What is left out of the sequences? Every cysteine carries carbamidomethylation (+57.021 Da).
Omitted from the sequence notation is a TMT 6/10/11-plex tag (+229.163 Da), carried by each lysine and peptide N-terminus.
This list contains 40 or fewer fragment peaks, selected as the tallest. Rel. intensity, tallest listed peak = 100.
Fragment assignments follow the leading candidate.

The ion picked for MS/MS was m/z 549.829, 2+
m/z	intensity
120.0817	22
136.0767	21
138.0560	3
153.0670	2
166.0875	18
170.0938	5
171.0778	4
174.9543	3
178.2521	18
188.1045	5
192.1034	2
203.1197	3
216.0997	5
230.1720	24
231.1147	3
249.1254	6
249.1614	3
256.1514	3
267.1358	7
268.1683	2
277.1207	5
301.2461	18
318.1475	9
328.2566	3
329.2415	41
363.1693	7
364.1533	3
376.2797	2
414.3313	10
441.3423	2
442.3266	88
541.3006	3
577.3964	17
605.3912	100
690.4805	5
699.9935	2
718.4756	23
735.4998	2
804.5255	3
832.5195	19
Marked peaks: 605.3912 [b3], 442.3266 [b2], 329.2415 [b1], 230.1720 [intact tag], 718.4756 [b4], 120.0817 [F immonium], 136.0767 [Y immonium], 832.5195 [b5], 301.2461 [a1], 166.0875 [y1], 577.3964 [a3], 414.3313 [a2], 363.1693 [y3-H2O], 267.1358 [y2], 249.1254 [y2-H2O], 188.1045 [internal NT-CO], 690.4805 [a4], 216.0997 [internal NT], 364.1533 [y3-NH3], 804.5255 [a5]
Candidate sequences:
  VIYINTF 0.99
Modifications: only the fixed ones; Elemental formula: C51[13C]4H84N9[15N]O13; Matched intensity: 85%; Backbone bonds with an ion: 6 of 6; Source protein: Transcriptional regulator, GntR family with aminotransferase domain (Dhaf_1076, B8FZR2); Neutral mass: 1097.643 Da; Termini: one end was not made by the enzyme; Residues the ladder does not order: none

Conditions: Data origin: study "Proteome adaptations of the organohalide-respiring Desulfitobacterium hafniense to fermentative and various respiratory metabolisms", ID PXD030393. The sample is from Desulfitobacterium hafniense DCB-2. The digestion used trypsin. Instrument: Orbitrap Fusion Lumos, HCD.